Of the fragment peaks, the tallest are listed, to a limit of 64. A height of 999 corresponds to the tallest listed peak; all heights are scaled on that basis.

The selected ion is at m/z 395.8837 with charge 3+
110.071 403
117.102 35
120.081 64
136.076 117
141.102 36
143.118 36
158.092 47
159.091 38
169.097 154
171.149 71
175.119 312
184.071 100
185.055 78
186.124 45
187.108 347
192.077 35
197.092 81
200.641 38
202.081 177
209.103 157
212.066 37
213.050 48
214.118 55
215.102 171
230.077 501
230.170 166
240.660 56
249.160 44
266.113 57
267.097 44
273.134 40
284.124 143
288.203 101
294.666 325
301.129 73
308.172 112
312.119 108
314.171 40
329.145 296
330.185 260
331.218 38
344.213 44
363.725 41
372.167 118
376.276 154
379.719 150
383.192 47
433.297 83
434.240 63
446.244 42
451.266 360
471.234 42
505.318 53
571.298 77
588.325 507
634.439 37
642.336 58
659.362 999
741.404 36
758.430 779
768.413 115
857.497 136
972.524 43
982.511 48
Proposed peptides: {"VNDVVAHYLR": "99%"}
PTMs: none | Formula: C53H84N16O15 | Monoisotopic mass: 1184.6302 Da | Mass error: -0.8 ppm | Explained intensity: 78% | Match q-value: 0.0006 | Order not shown by the fragments: V1-N2
Explained peaks: 175.12 y1; 288.20 y2; 451.27 y3; 588.33 y4; 294.67 y4^2; 659.36 y5; 330.19 y5^2; 758.43 y6; 379.72 y6^2; 857.50 y7; 972.52 y8; 214.12 b2; 329.15 b3; 158.09 y1-NH3; 434.24 y3-NH3; 571.30 y4-NH3; 642.34 y5-NH3; 741.40 y6-NH3; 197.09 b2-NH3; 312.12 b3-NH3; 186.12 a2; 187.11 int. DV-CO; 202.08 int. ND-CO; 209.10 int. AH; 215.10 int. DV; 230.08 int. ND; 273.13 int. HY-CO; 301.13 int. HY; 308.17 int. VAH; 314.17 int. DVV; 372.17 int. AHY; 471.23 int. VAHY; 110.07 Imm-H; 136.08 Imm-Y

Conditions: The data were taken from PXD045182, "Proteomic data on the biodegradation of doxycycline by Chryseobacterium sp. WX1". The sample is from Chryseobacterium sp. P567. Sample conditions: strain: WX1; material: cells; time: 24 h; medium: doxycycline degradation medium. The enzyme used for digestion was trypsin. The spectra come from Orbitrap Exploris 480, and fragmentation was by HCD.